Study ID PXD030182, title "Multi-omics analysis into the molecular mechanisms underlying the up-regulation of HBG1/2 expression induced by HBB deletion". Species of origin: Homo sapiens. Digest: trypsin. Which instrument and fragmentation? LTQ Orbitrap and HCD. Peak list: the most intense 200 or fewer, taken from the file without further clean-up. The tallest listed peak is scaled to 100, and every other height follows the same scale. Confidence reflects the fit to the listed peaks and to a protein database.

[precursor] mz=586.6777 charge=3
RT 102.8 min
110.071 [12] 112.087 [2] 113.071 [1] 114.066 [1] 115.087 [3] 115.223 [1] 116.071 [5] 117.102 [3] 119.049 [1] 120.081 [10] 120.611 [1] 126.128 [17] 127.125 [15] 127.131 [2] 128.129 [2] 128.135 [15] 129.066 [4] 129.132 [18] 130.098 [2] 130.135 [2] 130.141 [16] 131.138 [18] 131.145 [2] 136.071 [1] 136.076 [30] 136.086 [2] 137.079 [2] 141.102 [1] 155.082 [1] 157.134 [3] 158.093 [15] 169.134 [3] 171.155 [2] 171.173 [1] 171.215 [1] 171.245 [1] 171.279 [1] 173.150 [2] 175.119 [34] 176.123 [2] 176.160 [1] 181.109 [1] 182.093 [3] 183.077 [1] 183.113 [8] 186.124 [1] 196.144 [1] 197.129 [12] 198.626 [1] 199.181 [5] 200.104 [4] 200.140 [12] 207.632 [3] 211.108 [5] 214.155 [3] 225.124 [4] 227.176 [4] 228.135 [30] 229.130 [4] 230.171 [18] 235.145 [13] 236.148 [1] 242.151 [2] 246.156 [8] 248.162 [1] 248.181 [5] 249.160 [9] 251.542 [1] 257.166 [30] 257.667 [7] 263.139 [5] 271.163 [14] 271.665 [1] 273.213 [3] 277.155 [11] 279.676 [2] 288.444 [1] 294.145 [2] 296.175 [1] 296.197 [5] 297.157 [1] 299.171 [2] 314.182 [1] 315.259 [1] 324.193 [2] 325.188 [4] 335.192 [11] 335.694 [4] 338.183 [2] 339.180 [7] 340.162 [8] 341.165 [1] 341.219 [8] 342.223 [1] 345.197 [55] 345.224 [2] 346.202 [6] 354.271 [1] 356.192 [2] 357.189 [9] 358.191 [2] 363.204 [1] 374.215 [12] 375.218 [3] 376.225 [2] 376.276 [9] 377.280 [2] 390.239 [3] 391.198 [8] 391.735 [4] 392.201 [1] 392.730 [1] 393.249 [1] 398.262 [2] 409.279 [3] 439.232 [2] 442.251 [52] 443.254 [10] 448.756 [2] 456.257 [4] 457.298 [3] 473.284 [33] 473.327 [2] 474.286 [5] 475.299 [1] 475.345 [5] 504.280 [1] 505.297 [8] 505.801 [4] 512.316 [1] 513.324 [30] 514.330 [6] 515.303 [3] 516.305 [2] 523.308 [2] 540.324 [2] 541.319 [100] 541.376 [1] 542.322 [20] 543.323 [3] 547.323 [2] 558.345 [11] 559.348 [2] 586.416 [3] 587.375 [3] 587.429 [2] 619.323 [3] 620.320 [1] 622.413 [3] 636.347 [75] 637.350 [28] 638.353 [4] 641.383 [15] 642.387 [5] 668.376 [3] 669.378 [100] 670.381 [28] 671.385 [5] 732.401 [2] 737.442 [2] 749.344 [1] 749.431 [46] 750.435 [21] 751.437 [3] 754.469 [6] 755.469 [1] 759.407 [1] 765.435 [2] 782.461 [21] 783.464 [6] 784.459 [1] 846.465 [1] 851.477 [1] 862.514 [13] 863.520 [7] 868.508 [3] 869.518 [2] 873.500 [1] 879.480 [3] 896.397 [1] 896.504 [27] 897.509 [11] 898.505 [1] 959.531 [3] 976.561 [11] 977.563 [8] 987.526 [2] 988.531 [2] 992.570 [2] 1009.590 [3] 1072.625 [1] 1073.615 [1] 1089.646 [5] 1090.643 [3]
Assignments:
175.119  y1+
246.156  y2+
374.215  y3+
473.284  y4+
636.347  y5+
749.431  y6+
862.514  y7+
976.561  y8+
1089.646  y9+
345.197  b1+
442.251  b2+
541.319  b3+
669.378  b4+
782.461  b5+
896.504  b6+
1009.590  b7+
158.093  y1-NH3+
229.130  y2-NH3+
357.189  y3-NH3+
456.257  y4-NH3+
619.323  y5-NH3+
732.401  y6-NH3+
959.531  y8-NH3+
1072.625  y9-NH3+
523.308  b3-H2O+
765.435  b5-NH3+
879.480  b6-NH3+
992.570  b7-NH3+
513.324  a3+
641.383  a4+
754.469  a5+
868.508  a6+
169.134  int. PV-CO
197.129  int. PV
199.181  int. LL-CO
200.104  int. QA
200.140  int. VQ-CO
214.155  int. QL-CO
227.176  int. LL
228.135  int. VQ
235.145  int. YV-CO
242.151  int. QL
249.160  int. LY-CO
263.139  int. YV
277.155  int. LY
299.171  int. VQA
325.188  int. PVQ
341.219  int. VQL
356.192  int. QLN
376.225  int. LYV
390.239  int. LLY
391.198  int. YVQ
504.280  int. NLLY
112.087  immonium R-NH3
136.076  immonium Y
230.171  intact tag
126.128  reporter ion
127.125  reporter ion
127.131  reporter ion
128.129  reporter ion
128.135  reporter ion
129.132  reporter ion
130.135  reporter ion
130.141  reporter ion
131.138  reporter ion
131.145  reporter ion
137.079  immonium Y isotope
176.123  y1+ isotope
236.148  int. YV-CO isotope
342.223  int. VQL isotope
346.202  b1+ isotope
358.191  y3-NH3+ isotope
375.218  y3+ isotope
392.201  int. YVQ isotope
443.254  b2+ isotope
474.286  y4+ isotope
514.330  a3+ isotope
542.322  b3+ isotope
543.323  b3+ 2nd isotope
637.350  y5+ isotope
638.353  y5+ 2nd isotope
642.387  a4+ isotope
670.381  b4+ isotope
671.385  b4+ 2nd isotope
750.435  y6+ isotope
751.437  y6+ 2nd isotope
755.469  a5+ isotope
783.464  b5+ isotope
863.520  y7+ isotope
869.518  a6+ isotope
897.509  b6+ isotope
898.505  b6+ 2nd isotope
977.563  y8+ isotope
1090.643  y9+ isotope
Suggested sequence: [+229.1629]-DPVQLNLLYVQAR
ID confidence: 0.99
Alternatives: n/a
Elemental formula: C77[13C]4H133N20[15N]O22
Error: +4.2 ppm
Bonds covered: 12 of 12
Observed mass: 1757.011 Da